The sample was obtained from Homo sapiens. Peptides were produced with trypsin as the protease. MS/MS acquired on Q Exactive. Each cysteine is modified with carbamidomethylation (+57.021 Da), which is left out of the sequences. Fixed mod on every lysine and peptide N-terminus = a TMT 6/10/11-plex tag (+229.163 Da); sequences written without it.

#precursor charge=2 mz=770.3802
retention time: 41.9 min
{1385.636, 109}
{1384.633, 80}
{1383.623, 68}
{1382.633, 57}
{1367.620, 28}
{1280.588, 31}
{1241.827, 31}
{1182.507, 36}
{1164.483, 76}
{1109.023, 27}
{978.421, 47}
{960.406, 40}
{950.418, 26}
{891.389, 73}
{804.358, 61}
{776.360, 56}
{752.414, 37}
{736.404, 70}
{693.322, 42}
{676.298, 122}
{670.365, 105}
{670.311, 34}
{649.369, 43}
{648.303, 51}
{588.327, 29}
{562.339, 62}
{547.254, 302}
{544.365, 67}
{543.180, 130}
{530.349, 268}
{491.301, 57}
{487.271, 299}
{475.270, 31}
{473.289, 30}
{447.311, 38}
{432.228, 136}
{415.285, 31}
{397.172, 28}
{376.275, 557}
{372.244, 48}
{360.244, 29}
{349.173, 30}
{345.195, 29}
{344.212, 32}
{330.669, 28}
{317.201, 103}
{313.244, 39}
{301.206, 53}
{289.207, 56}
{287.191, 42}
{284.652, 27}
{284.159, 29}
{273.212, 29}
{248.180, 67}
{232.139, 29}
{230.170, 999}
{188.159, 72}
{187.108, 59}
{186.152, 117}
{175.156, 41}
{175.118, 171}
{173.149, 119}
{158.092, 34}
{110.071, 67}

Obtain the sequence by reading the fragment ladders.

At charge 2+, a precursor m/z of 770.3802 gives a neutral mass of 1538.746 Da.

y-ion ladder, read starting at the C-terminus, from H2O plus a proton (19.018):
y1 376.275: +357.257 = K(+229.16)
y2 491.301: +115.026 = D
y3 562.339: +71.038 = A
y4 649.369: +87.030 = S
y5 736.404: +87.035 = S
What remains between the final y ion and the whole peptide (MH+)? 803.35 = unidentified residues

Series: b; read from: N-terminus; start: a proton (1.007):
b1 317.201: +316.194 = S with the terminal +229.16
b2 432.228: +115.027 = D
b3 547.254: +115.026 = D
b4 676.298: +129.044 = E
b5 804.358: +128.060 = Q
b6 891.389: +87.031 = S
b7 978.421: +87.032 = S
b 1164.483: +186.062 = a mass that would fit W, or A + D, or E + G
Step from the last b ion to MH+ less water: 357.26 = K(+229.16)

Result: SDDEQSSADK, 1538.747 Da (calculated).

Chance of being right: 0.99
Explained peaks:
- y1, 376.275
- y2, 491.301
- y3, 562.339
- y4, 649.369
- y5, 736.404
- b1, 317.201
- b2, 432.228
- b3, 547.254
- b4, 676.298
- b5, 804.358
- b6, 891.389
- b7, 978.421
- b9, 1164.483
- y2-H2O, 473.289
- b7-H2O, 960.406
- a1, 289.207
- a4, 648.303
- a5, 776.360
- whole tag, 230.170